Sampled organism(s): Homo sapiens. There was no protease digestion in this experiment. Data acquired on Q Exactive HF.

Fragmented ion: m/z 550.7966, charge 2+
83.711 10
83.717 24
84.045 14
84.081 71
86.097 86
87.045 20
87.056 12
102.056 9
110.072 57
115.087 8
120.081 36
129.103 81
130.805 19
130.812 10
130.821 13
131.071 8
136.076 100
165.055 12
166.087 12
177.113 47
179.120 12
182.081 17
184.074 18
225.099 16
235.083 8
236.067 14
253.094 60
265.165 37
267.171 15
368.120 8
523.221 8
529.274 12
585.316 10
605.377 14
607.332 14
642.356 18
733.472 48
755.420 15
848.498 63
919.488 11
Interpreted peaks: 86.097 -> immonium L/I, 84.081 -> immonium K-NH3, 848.498 -> y7, 253.094 -> b2, 110.072 -> immonium H, 733.472 -> y6, 120.081 -> immonium F, 225.099 -> a2, 605.377 -> y5, 368.120 -> b3, 235.083 -> b2-H2O
Call: DHDKARFLV - good, 90%
Molecular formula: C49H77N15O14
Monoisotopic mass: 1099.5774 Da
Error: +1.1 ppm
Bonds covered: 3 of 8
Source protein: Rho GTPase-activating protein 45 (ARHGAP45, Q92619)
Measured neutral mass: 1099.579 Da
Order not fixed by the main ion series: D1-H2, A5-V9